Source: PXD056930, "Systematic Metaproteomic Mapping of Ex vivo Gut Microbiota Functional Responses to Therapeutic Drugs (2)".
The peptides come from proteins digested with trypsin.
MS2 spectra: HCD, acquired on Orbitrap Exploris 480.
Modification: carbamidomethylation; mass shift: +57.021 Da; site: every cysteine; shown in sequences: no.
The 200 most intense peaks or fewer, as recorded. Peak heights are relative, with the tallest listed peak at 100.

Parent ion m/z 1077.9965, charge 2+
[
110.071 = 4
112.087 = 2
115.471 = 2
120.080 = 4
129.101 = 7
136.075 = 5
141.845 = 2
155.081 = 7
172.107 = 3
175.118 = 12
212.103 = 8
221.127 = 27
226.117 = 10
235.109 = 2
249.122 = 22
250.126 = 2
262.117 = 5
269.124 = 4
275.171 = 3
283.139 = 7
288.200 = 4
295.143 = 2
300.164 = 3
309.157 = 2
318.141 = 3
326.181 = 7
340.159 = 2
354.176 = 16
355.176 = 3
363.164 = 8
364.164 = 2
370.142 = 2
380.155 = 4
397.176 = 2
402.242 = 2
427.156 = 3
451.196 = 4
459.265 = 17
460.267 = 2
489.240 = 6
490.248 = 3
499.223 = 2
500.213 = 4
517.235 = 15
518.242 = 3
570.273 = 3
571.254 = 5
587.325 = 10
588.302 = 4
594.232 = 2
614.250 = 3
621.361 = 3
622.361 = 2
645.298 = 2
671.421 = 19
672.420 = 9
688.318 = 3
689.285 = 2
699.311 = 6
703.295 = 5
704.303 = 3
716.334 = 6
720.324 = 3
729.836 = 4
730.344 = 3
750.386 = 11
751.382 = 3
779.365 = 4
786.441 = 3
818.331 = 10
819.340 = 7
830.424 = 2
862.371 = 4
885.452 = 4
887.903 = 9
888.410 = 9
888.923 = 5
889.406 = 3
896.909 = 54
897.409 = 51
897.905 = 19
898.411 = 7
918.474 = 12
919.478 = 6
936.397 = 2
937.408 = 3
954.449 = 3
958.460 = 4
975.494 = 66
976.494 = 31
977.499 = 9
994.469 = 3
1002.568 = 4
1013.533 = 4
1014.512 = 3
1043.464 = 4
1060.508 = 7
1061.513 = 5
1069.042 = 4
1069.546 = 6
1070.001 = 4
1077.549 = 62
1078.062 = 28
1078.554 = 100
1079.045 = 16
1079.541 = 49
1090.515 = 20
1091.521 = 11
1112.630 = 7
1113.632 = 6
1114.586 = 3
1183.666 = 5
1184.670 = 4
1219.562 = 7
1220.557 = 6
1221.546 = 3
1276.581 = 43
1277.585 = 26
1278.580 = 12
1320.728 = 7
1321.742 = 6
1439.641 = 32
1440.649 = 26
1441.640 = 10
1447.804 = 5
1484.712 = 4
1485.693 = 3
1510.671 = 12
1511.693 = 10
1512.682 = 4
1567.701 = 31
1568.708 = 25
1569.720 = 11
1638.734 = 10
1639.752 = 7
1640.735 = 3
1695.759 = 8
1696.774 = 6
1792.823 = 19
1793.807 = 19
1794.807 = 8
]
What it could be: {"TFNPGAGAYGEDGPAYQGNLR": "99%"}
Modified residues: none | Chemical formula: C94H135N27O32 | Precursor error: +0.8 ppm | Matched intensity: 60% | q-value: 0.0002
Fragment annotation: {"112.087": "R-NH3 immonium", "120.080": "F immonium", "136.075": "Y immonium", "155.081": "internal PG", "175.118": "y1", "212.103": "internal NP", "221.127": "a2", "226.117": "internal PGA", "249.122": "b2", "250.126": "b2 iso1", "262.117": "internal FN", "269.124": "internal NPG", "283.139": "internal PGAG", "288.200": "y2", "340.159": "internal NPGA", "354.176": "internal PGAGA", "355.176": "internal PGAGA iso1", "363.164": "b3", "364.164": "b3 iso1", "402.242": "y3", "459.265": "y4", "460.267": "y4 iso1", "489.240": "a5", "490.248": "a5 iso1", "499.223": "b5-H2O", "500.213": "b5-NH3", "517.235": "b5", "518.242": "b5 iso1", "571.254": "b6-NH3", "587.325": "y5", "645.298": "b7", "699.311": "b8-NH3", "716.334": "b8", "720.324": "y13 2+", "750.386": "y6", "862.371": "b9-NH3", "887.903": "y18-H2O 2+", "888.410": "y18-H2O 2+ iso1", "896.909": "y18 2+", "897.409": "y18 2+ iso1", "897.905": "y18 2+ iso2", "898.411": "y18 2+ iso3", "918.474": "y8", "919.478": "y8 iso1", "958.460": "y9-NH3", "975.494": "y9", "976.494": "y9 iso1", "977.499": "y9 iso2", "1090.515": "y10", "1091.521": "y10 iso1", "1219.562": "y11", "1220.557": "y11 iso1", "1276.581": "y12", "1277.585": "y12 iso1", "1278.580": "y12 iso2", "1439.641": "y13", "1440.649": "y13 iso1", "1441.640": "y13 iso2", "1510.671": "y14", "1567.701": "y15", "1568.708": "y15 iso1", "1569.720": "y15 iso2", "1638.734": "y16", "1695.759": "y17", "1696.774": "y17 iso1", "1792.823": "y18"}